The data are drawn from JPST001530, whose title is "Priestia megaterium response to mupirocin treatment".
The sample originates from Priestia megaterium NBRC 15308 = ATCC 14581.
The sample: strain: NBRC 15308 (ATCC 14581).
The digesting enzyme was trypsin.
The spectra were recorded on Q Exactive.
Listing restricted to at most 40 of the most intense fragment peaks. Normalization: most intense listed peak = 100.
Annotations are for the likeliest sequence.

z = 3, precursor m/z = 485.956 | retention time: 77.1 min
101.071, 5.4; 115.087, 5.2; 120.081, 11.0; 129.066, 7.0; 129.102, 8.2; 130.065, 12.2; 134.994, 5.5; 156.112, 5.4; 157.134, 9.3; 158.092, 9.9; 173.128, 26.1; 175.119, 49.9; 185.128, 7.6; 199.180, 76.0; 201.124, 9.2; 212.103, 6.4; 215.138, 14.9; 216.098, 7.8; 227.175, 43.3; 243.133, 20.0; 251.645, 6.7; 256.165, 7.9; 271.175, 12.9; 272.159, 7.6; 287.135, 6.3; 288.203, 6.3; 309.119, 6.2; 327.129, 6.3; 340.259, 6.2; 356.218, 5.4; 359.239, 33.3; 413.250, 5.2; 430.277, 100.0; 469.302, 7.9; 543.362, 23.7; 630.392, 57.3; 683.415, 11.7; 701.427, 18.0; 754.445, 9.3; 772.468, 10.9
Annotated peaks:
y1+	175.119
y2+	288.203
y3+	359.239
y4+	430.277
y5+	543.362
y6+	630.392
y7+	701.427
y8+	772.468
b2+	227.175
b3+	340.259
b4+	469.302
y1-NH3+	158.092
y2-NH3+	271.175
y4-NH3+	413.250
y7-H2O+	683.415
a2+	199.180
internal LA-CO	157.134
internal SL-CO	173.128
internal LA	185.128
internal SL	201.124
internal IE-CO	215.138
internal SQ	216.098
internal IE	243.133
internal LAA	256.165
internal ASL	272.159
internal SQA	287.135
internal IIE	356.218
imm Q	101.071
Peptide call: IIIESQAASLAALR
Reliability: near certain, 99%
Chemical formula: C64H114N18O20
Bond coverage: 11 of 13
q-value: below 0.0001
From protein: Bacterial regulatory s, gntR family protein (BG04_390, A0A0B6ACW1)
Position in protein: 103-116
Protein's organism: Priestia megaterium